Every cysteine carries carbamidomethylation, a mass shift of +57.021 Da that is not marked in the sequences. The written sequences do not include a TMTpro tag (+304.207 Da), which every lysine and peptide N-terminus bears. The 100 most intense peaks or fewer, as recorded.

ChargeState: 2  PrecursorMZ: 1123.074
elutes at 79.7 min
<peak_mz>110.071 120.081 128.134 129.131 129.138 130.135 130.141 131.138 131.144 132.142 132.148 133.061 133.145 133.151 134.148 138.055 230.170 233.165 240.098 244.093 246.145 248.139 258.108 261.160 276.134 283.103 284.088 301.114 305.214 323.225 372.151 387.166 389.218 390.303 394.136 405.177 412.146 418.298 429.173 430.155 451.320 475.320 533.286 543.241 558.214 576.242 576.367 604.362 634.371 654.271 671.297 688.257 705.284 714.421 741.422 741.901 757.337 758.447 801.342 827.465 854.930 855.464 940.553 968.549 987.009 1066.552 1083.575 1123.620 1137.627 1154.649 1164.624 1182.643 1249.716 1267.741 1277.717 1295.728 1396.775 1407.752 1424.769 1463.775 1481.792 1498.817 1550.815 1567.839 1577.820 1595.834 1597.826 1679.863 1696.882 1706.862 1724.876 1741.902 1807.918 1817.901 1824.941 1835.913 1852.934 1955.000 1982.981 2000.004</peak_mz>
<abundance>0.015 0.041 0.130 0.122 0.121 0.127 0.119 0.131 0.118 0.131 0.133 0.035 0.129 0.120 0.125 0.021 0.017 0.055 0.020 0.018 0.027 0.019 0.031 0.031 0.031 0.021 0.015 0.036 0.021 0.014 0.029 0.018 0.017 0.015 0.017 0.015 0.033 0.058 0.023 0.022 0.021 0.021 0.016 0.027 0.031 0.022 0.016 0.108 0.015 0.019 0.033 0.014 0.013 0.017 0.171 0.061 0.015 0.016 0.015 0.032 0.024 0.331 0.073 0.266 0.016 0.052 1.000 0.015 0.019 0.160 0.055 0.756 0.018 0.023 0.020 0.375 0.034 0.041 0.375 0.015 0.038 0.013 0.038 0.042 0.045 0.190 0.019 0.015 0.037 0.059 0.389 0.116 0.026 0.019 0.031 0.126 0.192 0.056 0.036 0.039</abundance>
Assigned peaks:
246.145: y2+ +IN
418.298: b1+ +L
475.320: b2+ +G
604.362: b3+ +E
741.422: b4+ +H
855.464: b5+ +N
968.549: b6+ +I
1083.575: b7+ +D
1182.643: b8+ +V
1295.728: b9+ +L
1424.769: b10+ +E
1481.792: b11+ +G
1595.834: b12+ +N
1724.876: b13+ +E
1852.934: b14+ +Q
2000.004: b15+ +F
1066.552: b7-NH3+
1164.624: b8-H2O+
1277.717: b9-H2O+
1407.752: b10-NH3+
1463.775: b11-H2O+
1577.820: b12-H2O+
1706.862: b13-H2O+
1835.913: b14-NH3+
1982.981: b15-NH3+
390.303: a1+
576.367: a3+
827.465: a5+
940.553: a6+
1154.649: a8+
1267.741: a9+
1396.775: a10+
1567.839: a12+
1696.882: a13+
1824.941: a14+
233.165: int FI-CO
240.098: int EQ-H2O
244.093: int NE
248.139: int QF-CO
258.108: int EQ
261.160: int FI
276.134: int QF
283.103: int EGN-H2O
301.114: int EGN
372.151: int NEQ
387.166: int EQF-H2O
389.218: int QFI
405.177: int EQF
429.173: int GNEQ
430.155: int EGNE
110.071: imm. H
120.081: imm. F
305.214: cleaved tag
128.134: tag reporter
129.131: tag reporter
129.138: tag reporter
130.135: tag reporter
130.141: tag reporter
131.138: tag reporter
131.144: tag reporter
132.142: tag reporter
132.148: tag reporter
133.145: tag reporter
133.151: tag reporter
134.148: tag reporter
Candidate sequences: {"LGEHNIDVLEGNEQFIN": "99%"}
Elemental formula: C92[13C]7H154N24[15N]2O33; Explained intensity: 89%; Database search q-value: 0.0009; Measured neutral mass: 2244.133 Da; Termini: one end was not made by the enzyme; Order not fixed by the main ion series: I16-N17

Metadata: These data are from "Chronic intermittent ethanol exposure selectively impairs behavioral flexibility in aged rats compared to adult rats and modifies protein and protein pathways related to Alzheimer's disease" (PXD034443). Species of origin: Rattus norvegicus. Recorded for this sample: material: hippocampus; time: aged (70 weeks old at start); tmt mix: ethanol gavage and water gavage rats; fraction: 15. Digestion: trypsin. The spectra were recorded on Q Exactive HF.